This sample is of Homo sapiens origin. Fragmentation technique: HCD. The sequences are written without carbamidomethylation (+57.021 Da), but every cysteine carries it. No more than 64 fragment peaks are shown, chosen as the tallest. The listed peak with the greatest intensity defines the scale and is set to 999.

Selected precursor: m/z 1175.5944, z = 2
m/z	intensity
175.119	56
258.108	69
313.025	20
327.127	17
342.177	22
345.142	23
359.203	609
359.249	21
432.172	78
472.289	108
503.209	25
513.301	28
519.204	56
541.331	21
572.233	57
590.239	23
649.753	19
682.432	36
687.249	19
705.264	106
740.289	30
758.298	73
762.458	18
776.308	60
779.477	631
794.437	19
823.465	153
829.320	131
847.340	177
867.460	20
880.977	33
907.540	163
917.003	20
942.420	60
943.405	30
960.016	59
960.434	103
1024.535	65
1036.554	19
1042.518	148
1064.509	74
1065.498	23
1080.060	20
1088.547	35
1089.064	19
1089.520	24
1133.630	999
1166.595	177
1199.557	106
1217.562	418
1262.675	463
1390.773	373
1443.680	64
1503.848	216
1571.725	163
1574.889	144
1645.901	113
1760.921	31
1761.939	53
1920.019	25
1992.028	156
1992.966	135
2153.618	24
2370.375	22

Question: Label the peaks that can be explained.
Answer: y1 at 175.119, int QE at 258.108, int SQE-H2O at 327.127, y3-NH3 at 342.177, int SQE at 345.142, y3 at 359.203, b4 at 432.172, y4 at 472.289, b5 at 519.204, b6-H2O at 572.233, b6 at 590.239, y6 at 682.432, b7-H2O at 687.249, b7 at 705.264, b8-H2O at 758.298, y7-NH3 at 762.458, b8 at 776.308, y7 at 779.477, y15++ at 823.465, b9-H2O at 829.320, b9 at 847.340, y16++ at 880.977, y8 at 907.540, b10-H2O at 942.420, b10-NH3 at 943.405, y18++ at 960.016, b10 at 960.434, y19++ at 1024.535, y20-NH3++ at 1080.060, b21++ at 1088.547, y10 at 1133.630, precursor-H2O++ at 1166.595, b12-H2O at 1199.557, b12 at 1217.562, y11 at 1262.675, y12 at 1390.773, b14 at 1443.680, y13 at 1503.848, b15 at 1571.725, y14 at 1574.889, y15 at 1645.901, y16 at 1760.921, y16 isotope at 1761.939, b19 at 1992.028

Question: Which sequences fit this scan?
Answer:
#1 SSQESADAALKEPEQPPLIPSR: confident, 99%

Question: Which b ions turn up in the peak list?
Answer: b4, b5, b6, b7, b8, b9, b10, b12, b14, b15, b19 and b21.